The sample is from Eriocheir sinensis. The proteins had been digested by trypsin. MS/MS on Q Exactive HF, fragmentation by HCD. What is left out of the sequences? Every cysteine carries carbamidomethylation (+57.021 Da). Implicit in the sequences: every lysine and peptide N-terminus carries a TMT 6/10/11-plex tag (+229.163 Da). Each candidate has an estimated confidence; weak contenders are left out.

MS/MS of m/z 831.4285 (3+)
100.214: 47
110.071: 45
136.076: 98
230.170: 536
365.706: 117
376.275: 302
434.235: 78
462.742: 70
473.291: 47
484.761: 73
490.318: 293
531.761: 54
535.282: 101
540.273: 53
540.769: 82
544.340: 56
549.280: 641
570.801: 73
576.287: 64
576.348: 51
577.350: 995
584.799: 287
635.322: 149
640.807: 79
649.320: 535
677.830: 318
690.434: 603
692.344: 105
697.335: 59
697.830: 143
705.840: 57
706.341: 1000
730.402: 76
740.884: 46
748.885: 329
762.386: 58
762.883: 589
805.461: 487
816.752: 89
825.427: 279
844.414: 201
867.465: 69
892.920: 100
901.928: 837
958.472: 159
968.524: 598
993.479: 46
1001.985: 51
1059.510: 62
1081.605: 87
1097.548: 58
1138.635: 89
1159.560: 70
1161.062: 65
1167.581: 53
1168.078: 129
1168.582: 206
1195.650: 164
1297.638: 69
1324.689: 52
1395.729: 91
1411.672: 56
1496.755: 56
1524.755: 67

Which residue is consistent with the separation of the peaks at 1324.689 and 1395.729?
It works out to 71.040, which fits alanine (A) (residue mass 71.037).

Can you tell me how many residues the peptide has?
19 residues.

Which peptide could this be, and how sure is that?
GTRGEHTEAEGGIYDISNK
ID confidence: 0.99

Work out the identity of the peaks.
376.275 y1, 490.318 y2, 577.350 y3, 690.434 y4, 805.461 y5, 1081.605 y7, 1138.635 y8, 1195.650 y9, 1324.689 y10, 1395.729 y11, 544.340 b3, 730.402 b5, 365.706 b5^2, 867.465 b6, 434.235 b6^2, 484.761 b7^2, 1097.548 b8, 549.280 b8^2, 1168.582 b9, 584.799 b9^2, 1297.638 b10, 649.320 b10^2, 677.830 b11^2, 1411.672 b12, 706.341 b12^2, 1524.755 b13, 762.883 b13^2, 844.414 b14^2, 901.928 b15^2, 958.472 b16^2, 1001.985 b17^2, 473.291 y2-NH3, 540.273 b8-H2O^2, 540.769 b8-NH3^2, 576.287 b9-NH3^2, 640.807 b10-NH3^2, 697.335 b12-H2O^2, 697.830 b12-NH3^2, 892.920 b15-H2O^2, 993.479 b17-NH3^2, 1496.755 a13, 825.427 parent-H2O^3, 110.071 immonium H, 136.076 immonium Y, 230.170 cleaved tag

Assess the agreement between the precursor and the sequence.
Since the calculated m/z is 831.4309, the error works out to -2.9 ppm.

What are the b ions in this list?
b3, b5, b6, b7, b8, b9, b10, b11, b12, b13, b14, b15, b16 and b17.

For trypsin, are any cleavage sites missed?
The sequence shows 1: after R3.